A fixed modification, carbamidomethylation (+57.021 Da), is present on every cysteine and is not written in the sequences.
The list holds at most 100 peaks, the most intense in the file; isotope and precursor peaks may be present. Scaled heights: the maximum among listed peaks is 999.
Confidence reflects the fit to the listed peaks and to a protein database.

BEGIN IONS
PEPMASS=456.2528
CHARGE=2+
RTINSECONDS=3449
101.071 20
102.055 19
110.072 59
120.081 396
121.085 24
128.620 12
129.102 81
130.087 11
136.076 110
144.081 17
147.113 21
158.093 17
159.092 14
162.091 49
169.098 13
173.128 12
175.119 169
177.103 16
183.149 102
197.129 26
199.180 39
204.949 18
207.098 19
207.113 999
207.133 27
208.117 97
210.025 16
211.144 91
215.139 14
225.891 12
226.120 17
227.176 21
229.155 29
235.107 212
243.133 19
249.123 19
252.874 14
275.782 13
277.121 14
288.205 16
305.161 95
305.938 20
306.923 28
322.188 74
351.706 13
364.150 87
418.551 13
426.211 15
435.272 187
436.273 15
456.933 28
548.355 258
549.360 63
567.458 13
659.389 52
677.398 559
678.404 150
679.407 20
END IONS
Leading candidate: SFEIIFR
Conf.: very strong, 99%
Chemical formula: C44H66N10O11
Mass error: -0.2 ppm
Intensity explained: 79%
Cleavages seen: 5 of 6
From protein: Heparan sulfate proteoglycan 2 (HSPG2, A0ABI8AJX6)
Precursor neutral mass: 910.491 Da
Order not fixed by the main ion series: S1-F2
Peak annotations: {"207.113": "a_2", "677.398": "y_5", "120.081": "Imm-F", "548.355": "y_4", "235.107": "b_2", "435.272": "y_3", "175.119": "y_1", "678.404": "y_5 13C", "208.117": "a_2 13C", "305.161": "y_2-17", "364.150": "b_3", "322.188": "y_2", "549.360": "y_4 13C", "659.389": "y_5-18", "199.180": "int. II-28", "121.085": "Imm-F 13C", "227.176": "int. II", "679.407": "y_5 13C2", "249.123": "int. FE-28", "243.133": "int. EI", "102.055": "Imm-E", "158.093": "y_1-17", "436.273": "y_3 13C", "215.139": "int. EI-28", "277.121": "int. FE"}

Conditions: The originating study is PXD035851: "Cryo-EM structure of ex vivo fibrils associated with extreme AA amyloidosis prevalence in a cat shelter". The sample originates from Felis catus. Experimental condition: strain: domestic short hair; material: kidney; health: AA amyloidosis with renal failure; setting: animal shelter. Protease: trypsin. Mass spectrometer: Q Exactive. Fragmentation method: HCD.